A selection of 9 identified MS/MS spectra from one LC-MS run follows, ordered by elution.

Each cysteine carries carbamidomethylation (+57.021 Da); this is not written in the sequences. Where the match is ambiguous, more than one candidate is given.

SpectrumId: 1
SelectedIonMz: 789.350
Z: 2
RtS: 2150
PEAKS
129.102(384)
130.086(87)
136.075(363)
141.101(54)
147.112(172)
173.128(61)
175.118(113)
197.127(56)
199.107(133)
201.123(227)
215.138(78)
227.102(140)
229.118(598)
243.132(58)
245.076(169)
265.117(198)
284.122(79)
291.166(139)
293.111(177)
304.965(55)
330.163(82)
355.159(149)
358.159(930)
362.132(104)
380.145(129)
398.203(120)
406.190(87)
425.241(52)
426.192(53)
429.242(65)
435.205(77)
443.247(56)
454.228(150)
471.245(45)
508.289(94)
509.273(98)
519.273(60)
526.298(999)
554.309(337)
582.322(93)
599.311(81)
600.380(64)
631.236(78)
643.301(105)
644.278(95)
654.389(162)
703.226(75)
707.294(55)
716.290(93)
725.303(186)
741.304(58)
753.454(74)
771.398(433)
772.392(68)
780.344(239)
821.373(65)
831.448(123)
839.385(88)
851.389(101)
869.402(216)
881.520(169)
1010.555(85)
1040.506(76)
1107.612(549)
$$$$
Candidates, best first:
1. YESLTDPSKLDSGK + a calcium ion in place of two protons (+37.947 Da) (site open) - 90%
Labelled peaks: 129.102 y1-H2O; 130.086 y1-NH3; 136.075 immonium Y; 147.112 y1; 265.117 a2; 291.166 y3; 293.111 b2; 330.163 internal-ESL; 362.132 b3-H2O; 380.145 b3; 406.190 y4; 519.273 y5; 643.301 y12^2; 644.278 b11^2; 707.294 b13-H2O^2; 716.290 b13^2; 780.344 prec-H2O^2; 831.448 y8

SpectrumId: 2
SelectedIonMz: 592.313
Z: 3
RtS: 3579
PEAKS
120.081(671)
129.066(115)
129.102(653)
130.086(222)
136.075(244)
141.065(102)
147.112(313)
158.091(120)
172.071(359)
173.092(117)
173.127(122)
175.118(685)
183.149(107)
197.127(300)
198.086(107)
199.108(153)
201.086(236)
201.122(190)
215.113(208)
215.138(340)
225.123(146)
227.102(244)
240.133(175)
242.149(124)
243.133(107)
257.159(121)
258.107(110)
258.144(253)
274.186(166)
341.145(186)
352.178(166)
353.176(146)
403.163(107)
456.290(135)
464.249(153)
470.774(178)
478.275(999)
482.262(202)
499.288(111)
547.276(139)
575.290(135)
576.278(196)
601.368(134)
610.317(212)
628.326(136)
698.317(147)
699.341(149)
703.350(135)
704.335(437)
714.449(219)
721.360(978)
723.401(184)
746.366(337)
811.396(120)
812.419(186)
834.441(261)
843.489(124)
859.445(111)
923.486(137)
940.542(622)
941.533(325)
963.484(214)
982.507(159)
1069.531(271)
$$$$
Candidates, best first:
1. ELKEQLAELQN[+0.9840]GFVR - 99%
Labelled peaks: 120.081 immonium F; 158.091 y1-NH3; 173.092 internal-AE-CO; 175.118 y1; 201.086 internal-AE; 215.138 a2; 225.123 b2-H2O; 240.133 internal-KE-H2O; 242.149 internal-QL; 243.133 b2; 257.159 y2-NH3; 258.107 internal-EQ; 258.144 internal-KE; 274.186 y2; 478.275 y4; 482.262 b4-H2O; 499.288 internal-LKEQ; 576.278 y5-NH3; 610.317 b5-H2O; 628.326 b5; 704.335 y6-NH3; 721.360 y6; 723.401 b6-H2O; 834.441 y7; 923.486 b8-H2O; 963.484 y8

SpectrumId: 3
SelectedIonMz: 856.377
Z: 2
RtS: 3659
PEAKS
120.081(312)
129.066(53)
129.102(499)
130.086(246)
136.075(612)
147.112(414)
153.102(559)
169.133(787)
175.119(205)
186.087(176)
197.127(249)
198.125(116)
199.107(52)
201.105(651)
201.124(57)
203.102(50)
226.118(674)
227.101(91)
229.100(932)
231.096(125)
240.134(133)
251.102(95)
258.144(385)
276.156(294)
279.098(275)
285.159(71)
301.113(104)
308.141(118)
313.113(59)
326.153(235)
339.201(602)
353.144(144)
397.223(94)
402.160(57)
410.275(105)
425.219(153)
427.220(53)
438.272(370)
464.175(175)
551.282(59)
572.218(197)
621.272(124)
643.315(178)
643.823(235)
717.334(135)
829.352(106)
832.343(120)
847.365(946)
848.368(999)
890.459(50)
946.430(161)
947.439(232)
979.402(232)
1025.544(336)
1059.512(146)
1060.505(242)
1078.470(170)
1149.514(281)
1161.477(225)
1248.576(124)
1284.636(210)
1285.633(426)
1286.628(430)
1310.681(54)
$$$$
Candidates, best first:
1. YDGQVAVFGSDFQEK plus a sodium ion in place of a proton (+21.982 Da), site not determined - 90%
Labelled peaks: 120.081 immonium F; 129.102 y1-H2O; 130.086 y1-NH3; 136.075 immonium Y; 147.112 y1; 251.102 a2; 258.144 y2-H2O; 276.156 y2; 279.098 b2; 301.113 internal-DGQ; 464.175 b4; 551.282 y4; 717.334 y13^2; 832.343 y7; 847.365 prec-H2O^2; 979.402 y8; 1078.470 y9; 1149.514 y10; 1161.477 b11; 1248.576 y11

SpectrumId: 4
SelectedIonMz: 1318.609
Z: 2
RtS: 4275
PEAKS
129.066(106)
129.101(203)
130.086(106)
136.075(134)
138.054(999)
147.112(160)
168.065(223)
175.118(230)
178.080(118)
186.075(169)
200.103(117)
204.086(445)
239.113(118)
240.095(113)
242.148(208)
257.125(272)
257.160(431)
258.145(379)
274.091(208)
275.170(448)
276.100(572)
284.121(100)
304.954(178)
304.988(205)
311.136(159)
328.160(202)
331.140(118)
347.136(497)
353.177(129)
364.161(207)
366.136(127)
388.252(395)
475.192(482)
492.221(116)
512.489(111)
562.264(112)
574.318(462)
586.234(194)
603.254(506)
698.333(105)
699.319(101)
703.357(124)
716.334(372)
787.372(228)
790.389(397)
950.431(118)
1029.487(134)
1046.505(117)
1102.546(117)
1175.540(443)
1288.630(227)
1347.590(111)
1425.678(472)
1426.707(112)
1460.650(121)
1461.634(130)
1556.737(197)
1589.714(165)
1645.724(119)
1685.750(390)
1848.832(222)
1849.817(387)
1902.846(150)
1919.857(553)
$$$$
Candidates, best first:
1. SGMAQQIAYEMHLEQQSEGELQK via the M+1 peak - 99%
Labelled peaks: 129.101 y1-H2O; 130.086 y1-NH3; 136.075 immonium Y; 147.112 y1; 200.103 internal-AQ; 242.148 internal-QI; 257.160 y2-H2O; 258.145 y2-NH3; 275.170 y2; 276.100 b3; 328.160 internal-AQQ; 331.140 internal-MAQ; 347.136 b4; 388.252 y3; 475.192 b5; 574.318 y5; 586.234 b6-NH3; 603.254 b6; 698.333 b7-H2O; 699.319 b7-NH3; 703.357 y6; 716.334 b7; 787.372 b8; 790.389 y7; 950.431 b9; 1029.487 y9-NH3; 1046.505 y9; 1175.540 y10; 1288.630 y11; 1347.590 b12; 1425.678 y12; 1460.650 b13; 1556.737 y13; 1589.714 b14; 1685.750 y14; 1848.832 y15; 1902.846 y16-NH3; 1919.857 y16

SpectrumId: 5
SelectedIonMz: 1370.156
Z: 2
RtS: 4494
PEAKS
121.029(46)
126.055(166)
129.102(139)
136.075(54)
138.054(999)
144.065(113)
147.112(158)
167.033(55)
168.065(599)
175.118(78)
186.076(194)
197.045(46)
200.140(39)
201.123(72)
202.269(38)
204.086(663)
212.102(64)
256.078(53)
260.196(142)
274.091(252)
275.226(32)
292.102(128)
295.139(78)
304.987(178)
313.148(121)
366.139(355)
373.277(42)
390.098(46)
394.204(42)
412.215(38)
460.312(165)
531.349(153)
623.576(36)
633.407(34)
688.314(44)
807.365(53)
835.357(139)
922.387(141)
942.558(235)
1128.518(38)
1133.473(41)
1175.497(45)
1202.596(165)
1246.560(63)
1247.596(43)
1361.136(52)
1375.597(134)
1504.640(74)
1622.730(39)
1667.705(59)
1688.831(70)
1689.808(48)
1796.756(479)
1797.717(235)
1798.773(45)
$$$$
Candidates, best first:
1. AAYDREESPNLEEYEPNTVASLLK via the M+1 peak - 99%
Labelled peaks: 129.102 y1-H2O; 136.075 immonium Y; 147.112 y1; 260.196 y2; 295.139 internal-PNT-H2O; 313.148 internal-PNT; 373.277 y3; 412.215 internal-SPNL; 460.312 y4; 531.349 y5; 688.314 b12^2; 807.365 a7; 835.357 b7; 922.387 b8; 942.558 y9; 1133.473 b10; 1246.560 b11; 1361.136 prec-NH3^2; 1375.597 b12; 1504.640 b13; 1667.705 b14; 1796.756 b15

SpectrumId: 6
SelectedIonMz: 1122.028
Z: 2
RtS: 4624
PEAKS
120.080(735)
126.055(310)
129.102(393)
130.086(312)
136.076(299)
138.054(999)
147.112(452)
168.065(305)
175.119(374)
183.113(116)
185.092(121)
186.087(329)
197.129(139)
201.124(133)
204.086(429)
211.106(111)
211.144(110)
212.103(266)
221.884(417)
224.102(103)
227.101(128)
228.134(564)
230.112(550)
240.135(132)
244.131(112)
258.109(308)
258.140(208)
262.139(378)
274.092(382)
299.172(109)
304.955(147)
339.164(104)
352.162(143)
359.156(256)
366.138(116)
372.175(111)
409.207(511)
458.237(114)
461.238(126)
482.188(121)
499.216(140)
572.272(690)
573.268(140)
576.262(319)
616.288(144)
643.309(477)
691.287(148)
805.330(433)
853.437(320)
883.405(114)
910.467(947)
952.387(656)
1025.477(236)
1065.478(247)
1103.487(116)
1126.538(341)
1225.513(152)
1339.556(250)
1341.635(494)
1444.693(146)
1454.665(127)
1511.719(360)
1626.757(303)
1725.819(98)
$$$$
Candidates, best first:
1. GTTQEVDGLSQTDGPLAYFDK via the M+1 peak - 99%
Labelled peaks: 120.080 immonium F; 129.102 y1-H2O; 130.086 y1-NH3; 136.076 immonium Y; 147.112 y1; 183.113 internal-LS-H2O; 201.124 internal-LS; 211.144 internal-PL; 212.103 internal-TQ-H2O; 230.112 internal-TQ; 244.131 y2-H2O; 258.109 internal-QE; 262.139 y2; 359.156 internal-TQE; 409.207 y3; 499.216 b5-H2O; 572.272 y4; 616.288 b6; 643.309 y5; 853.437 y7; 883.405 b9-H2O; 910.467 y8; 1025.477 y9; 1126.538 y10; 1341.635 y12; 1511.719 y14; 1626.757 y15; 1725.819 y16

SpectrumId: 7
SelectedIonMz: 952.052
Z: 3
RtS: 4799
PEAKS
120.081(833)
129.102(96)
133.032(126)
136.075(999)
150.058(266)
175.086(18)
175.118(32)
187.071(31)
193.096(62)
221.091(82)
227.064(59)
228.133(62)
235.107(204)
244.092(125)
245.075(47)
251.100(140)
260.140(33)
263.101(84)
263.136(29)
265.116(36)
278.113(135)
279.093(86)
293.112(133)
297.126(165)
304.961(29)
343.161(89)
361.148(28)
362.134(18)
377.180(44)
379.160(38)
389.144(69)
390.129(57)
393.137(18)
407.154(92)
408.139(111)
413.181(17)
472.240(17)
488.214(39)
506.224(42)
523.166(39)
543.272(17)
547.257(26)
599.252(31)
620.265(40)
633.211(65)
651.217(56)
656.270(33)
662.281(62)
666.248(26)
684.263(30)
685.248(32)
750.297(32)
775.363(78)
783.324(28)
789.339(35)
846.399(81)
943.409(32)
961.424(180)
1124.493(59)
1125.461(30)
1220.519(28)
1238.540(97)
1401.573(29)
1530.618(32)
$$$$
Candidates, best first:
1. ATMKDDLADYGGYEGGYVQDYEDFM via the M+1 peak - 90%
Labelled peaks: 120.081 immonium F; 136.075 immonium Y; 150.058 y1; 187.071 internal-AD; 193.096 internal-YG-CO; 221.091 internal-YG; 227.064 internal-ED-H2O; 228.133 internal-VQ; 235.107 internal-DF-CO; 244.092 internal-QD; 245.075 internal-ED; 260.140 internal-MK; 263.101 internal-DF; 263.136 internal-YV; 265.116 internal-YE-CO; 278.113 internal-YGG; 293.112 internal-YE; 297.126 y2; 343.161 internal-VQD; 377.180 internal-GGYV; 390.129 internal-DYE-H2O; 393.137 internal-DYGG; 407.154 internal-QDY; 408.139 internal-DYE; 472.240 internal-KDDL; 506.224 internal-YVQD; 523.166 internal-DYED; 547.257 b5; 662.281 b6; 775.363 b7; 846.399 b8; 943.409 b9-H2O; 961.424 b9; 1124.493 b10; 1220.519 b12-H2O; 1238.540 b12; 1401.573 b13; 1530.618 b14

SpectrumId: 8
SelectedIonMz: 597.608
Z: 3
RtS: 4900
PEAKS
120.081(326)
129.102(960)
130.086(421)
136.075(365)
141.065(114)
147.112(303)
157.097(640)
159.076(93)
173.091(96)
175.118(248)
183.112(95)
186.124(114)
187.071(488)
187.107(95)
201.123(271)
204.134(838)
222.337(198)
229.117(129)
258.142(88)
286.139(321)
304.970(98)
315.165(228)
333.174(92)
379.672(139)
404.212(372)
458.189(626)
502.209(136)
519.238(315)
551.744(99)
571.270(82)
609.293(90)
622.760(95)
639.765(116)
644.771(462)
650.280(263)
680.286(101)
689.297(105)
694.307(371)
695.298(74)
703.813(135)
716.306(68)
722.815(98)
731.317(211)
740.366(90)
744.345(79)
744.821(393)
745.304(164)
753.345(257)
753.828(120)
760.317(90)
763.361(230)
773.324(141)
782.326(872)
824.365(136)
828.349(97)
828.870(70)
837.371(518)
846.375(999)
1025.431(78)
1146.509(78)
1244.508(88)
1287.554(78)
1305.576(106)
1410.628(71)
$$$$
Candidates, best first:
1. VGEVTYVELLMDAEGK with a calcium ion in place of two protons (+37.947 Da); the site is not settled - 90%
Labelled peaks: 129.102 a2; 130.086 y1-NH3; 136.075 immonium Y; 147.112 y1; 157.097 b2; 159.076 internal-GE-CO; 183.112 internal-VT-H2O; 186.124 y2-H2O; 187.071 internal-GE; 187.107 y2-NH3; 201.123 internal-VT; 204.134 y2; 229.117 internal-EV; 258.142 a3; 286.139 b3; 315.165 y3-H2O; 333.174 y3; 404.212 y4; 502.209 y5-NH3; 519.238 y5; 644.771 y11-NH3^2; 650.280 y6; 695.298 y12-NH3^2; 703.813 y12^2; 744.345 y13-H2O^2; 753.345 y13^2; 763.361 y7; 837.371 y15-H2O^2; 846.375 y15^2; 1025.431 y9-H2O; 1287.554 y11-H2O; 1305.576 y11

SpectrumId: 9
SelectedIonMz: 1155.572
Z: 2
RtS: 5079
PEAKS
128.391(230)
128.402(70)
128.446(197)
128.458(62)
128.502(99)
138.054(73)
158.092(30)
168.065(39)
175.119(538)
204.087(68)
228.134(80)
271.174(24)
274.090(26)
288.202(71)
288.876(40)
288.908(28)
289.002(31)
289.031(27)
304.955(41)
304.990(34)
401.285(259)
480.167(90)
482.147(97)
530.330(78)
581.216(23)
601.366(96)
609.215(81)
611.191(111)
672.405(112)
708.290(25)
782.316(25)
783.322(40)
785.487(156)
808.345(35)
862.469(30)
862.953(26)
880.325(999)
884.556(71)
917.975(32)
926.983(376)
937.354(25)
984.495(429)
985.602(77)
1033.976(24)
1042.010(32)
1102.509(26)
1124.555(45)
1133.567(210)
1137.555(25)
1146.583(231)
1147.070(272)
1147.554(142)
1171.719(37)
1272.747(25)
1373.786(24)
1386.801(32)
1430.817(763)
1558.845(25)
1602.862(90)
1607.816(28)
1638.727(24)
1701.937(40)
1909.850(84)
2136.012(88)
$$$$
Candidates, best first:
1. VQDDEVGDGTTSVTVLAAELLR plus a sodium ion in place of a proton (+21.982 Da), site not determined - 90%
Labelled peaks: 158.092 y1-NH3; 175.119 y1; 228.134 b2; 271.174 y2-NH3; 288.202 y2; 401.285 y3; 480.167 b4; 530.330 y4; 581.216 a5; 601.366 y5; 609.215 b5; 672.405 y6; 708.290 b6; 785.487 y7; 880.325 b8; 884.556 y8; 937.354 b9; 985.602 y9; 1042.010 y20^2; 1146.583 prec-H2O^2; 1147.070 prec-NH3^2; 1171.719 y11; 1272.747 y12; 1373.786 y13; 1430.817 y14; 1602.862 y16; 1638.727 b16; 1701.937 y17; 1909.850 b19; 2136.012 b21

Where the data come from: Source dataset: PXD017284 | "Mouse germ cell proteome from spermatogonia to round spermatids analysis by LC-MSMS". The specimen is from Mus musculus. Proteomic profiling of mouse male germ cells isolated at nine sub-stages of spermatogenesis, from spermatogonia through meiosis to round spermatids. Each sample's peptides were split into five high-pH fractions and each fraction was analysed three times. Digestion: trypsin. Fragmentation by HCD; spectra measured on Q Exactive HF.